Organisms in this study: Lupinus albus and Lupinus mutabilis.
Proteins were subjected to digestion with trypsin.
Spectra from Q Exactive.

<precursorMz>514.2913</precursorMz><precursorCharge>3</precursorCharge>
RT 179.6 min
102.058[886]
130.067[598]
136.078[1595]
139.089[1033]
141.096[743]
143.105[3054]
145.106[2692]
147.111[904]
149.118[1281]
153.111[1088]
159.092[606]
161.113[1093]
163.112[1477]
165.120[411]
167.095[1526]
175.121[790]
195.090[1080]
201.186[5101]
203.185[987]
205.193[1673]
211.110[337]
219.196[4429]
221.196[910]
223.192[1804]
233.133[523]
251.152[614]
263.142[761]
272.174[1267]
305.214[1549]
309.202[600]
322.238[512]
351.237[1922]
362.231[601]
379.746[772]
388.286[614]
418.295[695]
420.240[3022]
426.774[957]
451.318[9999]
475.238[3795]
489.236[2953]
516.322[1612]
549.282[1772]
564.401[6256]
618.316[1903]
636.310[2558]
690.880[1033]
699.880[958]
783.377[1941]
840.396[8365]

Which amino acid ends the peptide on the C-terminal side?
That is lysine (K).

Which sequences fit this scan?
{"[iTRAQ8plex]-DESFGHLK[iTRAQ8plex]": 0.99}

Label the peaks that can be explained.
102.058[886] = ?
130.067[598] = ?
136.078[1595] = ?
139.089[1033] = ?
141.096[743] = ?
143.105[3054] = ?
145.106[2692] = ?
147.111[904] = ?
149.118[1281] = ?
153.111[1088] = ?
159.092[606] = ?
161.113[1093] = ?
163.112[1477] = ?
165.120[411] = ?
167.095[1526] = ?
175.121[790] = ?
195.090[1080] = ?
201.186[5101] = ?
203.185[987] = ?
205.193[1673] = ?
211.110[337] = ?
219.196[4429] = ?
221.196[910] = ?
223.192[1804] = ?
233.133[523] = ?
251.152[614] = internal-HL
263.142[761] = ?
272.174[1267] = ?
305.214[1549] = tag ion
309.202[600] = ?
322.238[512] = ?
351.237[1922] = y3^2
362.231[601] = ?
379.746[772] = y4^2
388.286[614] = ?
418.295[695] = ?
420.240[3022] = b1
426.774[957] = ?
451.318[9999] = y1
475.238[3795] = ?
489.236[2953] = b6^2
516.322[1612] = ?
549.282[1772] = b2
564.401[6256] = y2
618.316[1903] = ?
636.310[2558] = b3
690.880[1033] = ?
699.880[958] = ?
783.377[1941] = b4
840.396[8365] = b5

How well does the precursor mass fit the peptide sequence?
Theoretical m/z = 514.2908, thus error = +0.9 ppm.